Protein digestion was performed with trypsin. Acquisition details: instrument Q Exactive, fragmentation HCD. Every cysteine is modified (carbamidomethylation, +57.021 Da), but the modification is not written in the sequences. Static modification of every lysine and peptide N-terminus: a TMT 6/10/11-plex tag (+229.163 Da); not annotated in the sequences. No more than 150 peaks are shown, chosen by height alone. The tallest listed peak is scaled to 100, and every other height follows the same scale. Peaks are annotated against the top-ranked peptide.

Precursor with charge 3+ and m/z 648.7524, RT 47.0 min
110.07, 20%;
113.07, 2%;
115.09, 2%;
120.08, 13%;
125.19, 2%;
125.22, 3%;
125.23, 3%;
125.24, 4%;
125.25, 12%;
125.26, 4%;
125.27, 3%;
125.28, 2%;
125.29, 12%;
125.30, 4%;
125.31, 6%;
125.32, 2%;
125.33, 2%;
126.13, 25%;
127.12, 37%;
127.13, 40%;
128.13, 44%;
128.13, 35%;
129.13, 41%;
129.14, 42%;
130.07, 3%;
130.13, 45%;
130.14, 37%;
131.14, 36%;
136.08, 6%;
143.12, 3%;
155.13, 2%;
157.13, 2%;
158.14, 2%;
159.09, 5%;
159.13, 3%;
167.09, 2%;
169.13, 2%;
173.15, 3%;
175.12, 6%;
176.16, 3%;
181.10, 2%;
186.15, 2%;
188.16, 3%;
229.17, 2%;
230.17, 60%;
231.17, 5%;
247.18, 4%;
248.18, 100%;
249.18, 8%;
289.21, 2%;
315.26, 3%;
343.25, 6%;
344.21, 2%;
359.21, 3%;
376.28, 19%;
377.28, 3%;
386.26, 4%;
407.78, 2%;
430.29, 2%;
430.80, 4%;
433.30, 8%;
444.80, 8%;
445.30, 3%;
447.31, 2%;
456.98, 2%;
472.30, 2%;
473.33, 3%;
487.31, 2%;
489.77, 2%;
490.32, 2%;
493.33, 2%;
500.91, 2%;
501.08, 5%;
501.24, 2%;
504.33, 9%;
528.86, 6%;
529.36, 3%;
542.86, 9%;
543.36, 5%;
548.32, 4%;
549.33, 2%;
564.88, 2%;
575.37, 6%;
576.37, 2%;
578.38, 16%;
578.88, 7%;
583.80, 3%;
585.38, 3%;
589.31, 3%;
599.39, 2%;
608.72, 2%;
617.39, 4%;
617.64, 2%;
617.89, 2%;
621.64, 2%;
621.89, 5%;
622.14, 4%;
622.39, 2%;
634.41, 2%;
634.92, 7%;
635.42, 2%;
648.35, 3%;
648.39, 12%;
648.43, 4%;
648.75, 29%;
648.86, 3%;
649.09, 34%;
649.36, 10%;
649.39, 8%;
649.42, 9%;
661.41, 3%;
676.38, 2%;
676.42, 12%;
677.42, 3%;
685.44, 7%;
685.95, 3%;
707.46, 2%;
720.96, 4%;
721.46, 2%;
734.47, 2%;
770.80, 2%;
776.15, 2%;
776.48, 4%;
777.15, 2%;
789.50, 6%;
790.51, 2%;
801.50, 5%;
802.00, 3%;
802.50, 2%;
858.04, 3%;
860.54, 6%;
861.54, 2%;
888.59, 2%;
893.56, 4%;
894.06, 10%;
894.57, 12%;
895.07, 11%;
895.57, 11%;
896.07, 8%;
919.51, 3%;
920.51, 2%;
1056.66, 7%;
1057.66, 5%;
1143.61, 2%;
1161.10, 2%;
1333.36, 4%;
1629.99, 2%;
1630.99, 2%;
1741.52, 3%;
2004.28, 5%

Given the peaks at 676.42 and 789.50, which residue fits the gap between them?
A residue mass of 113.08, that of leucine or isoleucine (L/I), matches the observed gap of 113.08.

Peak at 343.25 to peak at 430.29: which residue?
Subtraction gives 87.04, which matches the residue mass of serine (S) (87.03).

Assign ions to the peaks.
reporter ion 126.13; reporter ion 127.12; reporter ion 127.13; reporter ion 128.13; reporter ion 128.13; reporter ion 129.13; reporter ion 129.14; reporter ion 130.13; reporter ion 130.14; reporter ion 131.14; cleaved tag 230.17; cleaved tag isotope 231.17; a(1) 315.26; b(1) 343.25; y(1) 376.28; y(1) isotope 377.28; b(2) 430.29; y(2) 433.30; b(4)++ 444.80; b(4)++ isotope 445.30; y(3)-NH3 487.31; b(5)++ 493.33; y(3) 504.33; b(6)++ 542.86; b(6)++ isotope 543.36; y(4) 575.37; y(4) isotope 576.37; b(7)++ 578.38; b(7)++ isotope 578.88; b(8)++ 634.92; b(8)++ isotope 635.42; precursor+++ 648.75; precursor+++ isotope 649.09; precursor+++ 2nd isotope 649.42; y(5) 676.42; y(5) isotope 677.42; b(9)++ 685.44; b(9)++ isotope 685.95; y(10)++ 707.46; b(10)++ 720.96; b(10)++ isotope 721.46; b(12)-NH3++ 776.48; y(6) 789.50; y(6) isotope 790.51; y(12)++ 801.50; y(12)++ isotope 802.00; y(12)++ 2nd isotope 802.50; y(7) 860.54; y(7) isotope 861.54; b(4) 888.59; y(9) 1056.66; y(9) isotope 1057.66

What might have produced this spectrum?
1) ISTKPVAITAAGK - very high, 99%

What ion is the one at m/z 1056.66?
It is y(9) at m/z 1056.66: the last 9 residues (PVAITAAGK), charge 1+.

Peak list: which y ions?
y1, y2, y3, y4, y5, y6, y7, y9, y10 and y12.